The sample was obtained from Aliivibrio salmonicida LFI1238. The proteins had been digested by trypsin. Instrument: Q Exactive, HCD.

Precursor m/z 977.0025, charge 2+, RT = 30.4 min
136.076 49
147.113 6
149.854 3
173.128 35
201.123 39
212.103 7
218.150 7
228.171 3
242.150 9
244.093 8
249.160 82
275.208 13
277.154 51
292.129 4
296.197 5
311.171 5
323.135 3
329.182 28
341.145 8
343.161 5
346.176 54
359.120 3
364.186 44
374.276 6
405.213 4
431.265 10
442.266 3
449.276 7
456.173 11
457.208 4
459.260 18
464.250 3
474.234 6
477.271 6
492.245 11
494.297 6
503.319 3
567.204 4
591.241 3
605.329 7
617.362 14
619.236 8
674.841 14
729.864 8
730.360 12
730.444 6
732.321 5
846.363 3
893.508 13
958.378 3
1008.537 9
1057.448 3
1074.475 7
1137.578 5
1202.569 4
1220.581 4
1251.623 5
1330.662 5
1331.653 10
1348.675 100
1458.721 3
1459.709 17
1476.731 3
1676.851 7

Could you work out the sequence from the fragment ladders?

Precursor m/z 977.0025, charge 2+, neutral mass 1951.990 Da.

The y-ion series, read from the C-terminus, with a start of 19.018 (water plus a proton):
y1 147.113: +128.095 = K
y2 275.208: +128.095 = K
y3 374.276: +99.068 = V
y4 503.319: +129.043 = E
y5 617.362: +114.043 = N
y6 730.444: +113.082 = L/I
y7 893.508: +163.064 = Y
y8 1008.537: +115.029 = D
y9 1137.578: +129.041 = E
y10 1251.623: +114.045 = N
y11 1348.675: +97.052 = P
y12 1476.731: +128.056 = Q
y14 1676.851: +200.120 = tentatively L/I + S, or T + V, order unknown
Between the last y ion and the whole peptide (MH+): 276.15 = tentatively L/I + Y, order unknown

Reading the b ions from the N-terminus, with a proton (1.007) as the start:
b2 277.154: +276.147 = tentatively L/I + Y, order unknown
b3 364.186: +87.032 = S
b4 477.271: +113.085 = L/I
b5 605.329: +128.058 = Q

From these steps alone: [gap 276.147]SLQPNEDYLNEVKK. Each L may be isoleucine.

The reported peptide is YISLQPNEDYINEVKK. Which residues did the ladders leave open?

The gap of 276.147 is YI, calculated 276.147.
Total: 1951.989 Da calculated, 1951.990 Da from the precursor.

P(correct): 0.99
Peaks accounted for: {"imm(Y)": 136.076, "y1": 147.113, "int(IS-CO)": 173.128, "int(IS)": 201.123, "int(PN)": 212.103, "int(VK)": 228.171, "int(LQ)": 242.150, "int(NE)": 244.093, "a2": 249.160, "y2": 275.208, "b2": 277.154, "int(SLQ-H2O)": 311.171, "int(PNE-H2O)": 323.135, "int(SLQ)": 329.182, "int(PNE)": 341.145, "int(NEV)": 343.161, "b3-H2O": 346.176, "int(NED)": 359.120, "b3": 364.186, "y3": 374.276, "int(ISLQ)": 442.266, "a4": 449.276, "int(PNED)": 456.173, "b4-H2O": 459.260, "b4": 477.271, "y4": 503.319, "b5": 605.329, "y5": 617.362, "int(PNEDY)": 619.236, "y11++": 674.841, "y12-H2O++": 729.864, "y12-NH3++": 730.360, "y6": 730.444, "int(PNEDYI)": 732.321, "y7": 893.508, "y8": 1008.537, "y9": 1137.578, "y10": 1251.623, "y11-H2O": 1330.662, "y11-NH3": 1331.653, "y11": 1348.675, "y12-H2O": 1458.721, "y12-NH3": 1459.709, "y12": 1476.731, "y14": 1676.851}